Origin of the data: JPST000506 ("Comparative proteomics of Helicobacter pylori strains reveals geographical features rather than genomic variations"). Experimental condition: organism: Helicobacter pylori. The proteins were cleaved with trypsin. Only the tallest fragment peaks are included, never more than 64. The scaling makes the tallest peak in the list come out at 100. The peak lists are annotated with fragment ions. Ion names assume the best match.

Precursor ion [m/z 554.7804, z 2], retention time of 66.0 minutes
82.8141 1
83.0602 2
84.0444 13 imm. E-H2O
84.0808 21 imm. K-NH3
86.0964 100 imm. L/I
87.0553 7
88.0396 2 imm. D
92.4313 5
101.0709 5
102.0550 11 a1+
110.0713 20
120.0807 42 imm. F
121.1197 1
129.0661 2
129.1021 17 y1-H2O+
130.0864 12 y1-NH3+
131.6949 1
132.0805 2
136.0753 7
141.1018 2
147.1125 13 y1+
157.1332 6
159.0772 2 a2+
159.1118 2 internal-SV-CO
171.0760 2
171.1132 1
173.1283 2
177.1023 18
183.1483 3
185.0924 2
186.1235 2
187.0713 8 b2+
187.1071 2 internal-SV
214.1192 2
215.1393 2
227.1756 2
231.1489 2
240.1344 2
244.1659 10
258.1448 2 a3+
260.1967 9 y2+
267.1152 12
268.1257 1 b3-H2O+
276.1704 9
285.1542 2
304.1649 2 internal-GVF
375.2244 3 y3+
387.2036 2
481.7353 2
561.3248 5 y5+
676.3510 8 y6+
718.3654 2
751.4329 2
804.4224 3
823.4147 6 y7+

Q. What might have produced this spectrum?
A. EGVFDSVDLK
How sure: 99%

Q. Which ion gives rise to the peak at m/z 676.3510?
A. The peak at m/z 676.3510 is the ion y6+, which here means the last 6 residues (DSVDLK), charge 1+.

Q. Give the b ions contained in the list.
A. b2.